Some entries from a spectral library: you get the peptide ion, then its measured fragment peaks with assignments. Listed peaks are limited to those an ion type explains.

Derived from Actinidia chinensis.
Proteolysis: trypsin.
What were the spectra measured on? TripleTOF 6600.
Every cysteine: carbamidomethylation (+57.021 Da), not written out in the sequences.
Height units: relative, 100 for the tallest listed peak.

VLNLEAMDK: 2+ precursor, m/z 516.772
129.10/11(y1-H2O) 147.11/5(y1)
185.16/35(a2) 213.16/24(b2)
327.21/6(b3) 464.22/6(y4)
507.76/9(prec-H2O++) 508.25/6(prec-NH3++)
593.26/18(y5) 706.34/11(y6)
820.39/100(y7) 933.46/13(y8)
How sure: almost certain, 99%